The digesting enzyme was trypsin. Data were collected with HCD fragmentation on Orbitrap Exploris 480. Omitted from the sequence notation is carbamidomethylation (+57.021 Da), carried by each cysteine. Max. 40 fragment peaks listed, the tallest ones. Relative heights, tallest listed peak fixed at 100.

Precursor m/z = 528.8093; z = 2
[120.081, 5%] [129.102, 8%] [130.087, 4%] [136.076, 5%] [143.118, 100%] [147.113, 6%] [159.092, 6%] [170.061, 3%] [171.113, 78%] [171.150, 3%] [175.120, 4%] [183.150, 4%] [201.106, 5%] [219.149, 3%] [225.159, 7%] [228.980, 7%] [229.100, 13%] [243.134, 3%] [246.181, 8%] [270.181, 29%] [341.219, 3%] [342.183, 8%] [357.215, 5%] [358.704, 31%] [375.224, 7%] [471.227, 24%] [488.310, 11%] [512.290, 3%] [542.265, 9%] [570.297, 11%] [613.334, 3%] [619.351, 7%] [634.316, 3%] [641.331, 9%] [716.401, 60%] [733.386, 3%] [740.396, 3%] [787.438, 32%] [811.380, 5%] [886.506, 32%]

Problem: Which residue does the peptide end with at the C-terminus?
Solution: The residue is lysine (K).

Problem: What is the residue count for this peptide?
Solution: Peptide length = 10 residues.

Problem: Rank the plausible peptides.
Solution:
1) AVVAPMLEVK, probability 99%

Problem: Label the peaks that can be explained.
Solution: y1 147.113, y2 246.181, y3 375.224, y4 488.310, y5 619.351, y6 716.401, y6^2 358.704, y7 787.438, y8 886.506, b2 171.113, b3 270.181, b4 341.219, y1-H2O 129.102, y1-NH3 130.087, y3-H2O 357.215, a2 143.118, internal PM-CO 201.106, internal PM 229.100, internal LE 243.134, internal PML 342.183, internal PMLE 471.227, internal PMLEV 570.297

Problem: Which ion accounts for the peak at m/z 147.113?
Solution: It is y1 at m/z 147.113: the last residue (K), charge 1+.